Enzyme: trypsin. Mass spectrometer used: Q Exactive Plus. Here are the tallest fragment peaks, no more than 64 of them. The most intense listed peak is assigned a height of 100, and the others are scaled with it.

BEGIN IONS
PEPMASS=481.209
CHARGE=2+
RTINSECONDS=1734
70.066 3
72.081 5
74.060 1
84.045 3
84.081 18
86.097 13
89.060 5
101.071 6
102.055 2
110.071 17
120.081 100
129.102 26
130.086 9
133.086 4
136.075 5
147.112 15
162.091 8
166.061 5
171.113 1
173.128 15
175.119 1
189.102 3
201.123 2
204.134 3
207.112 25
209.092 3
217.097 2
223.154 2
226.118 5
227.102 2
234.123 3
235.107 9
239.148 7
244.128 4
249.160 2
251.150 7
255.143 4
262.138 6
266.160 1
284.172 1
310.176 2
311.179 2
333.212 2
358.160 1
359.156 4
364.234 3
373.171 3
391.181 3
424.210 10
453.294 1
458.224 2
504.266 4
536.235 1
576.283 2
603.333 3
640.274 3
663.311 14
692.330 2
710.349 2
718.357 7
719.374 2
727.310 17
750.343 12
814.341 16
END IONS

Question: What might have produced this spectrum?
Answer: FSSC(cam)M(ox)SVK
Match confidence: 99%

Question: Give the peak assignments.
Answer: 72.081 imm V, 84.081 imm K-NH3, 120.081 imm F, 129.102 y(1)-H2O, 130.086 y(1)-NH3, 147.112 y(1), 207.112 a(2), 217.097 b(2)-H2O, 235.107 b(2), 333.212 y(3), 576.283 y(5)-CH4SO, 640.274 y(5), 663.311 y(6)-CH4SO, 727.310 y(6), 750.343 y(7)-CH4SO, 814.341 y(7)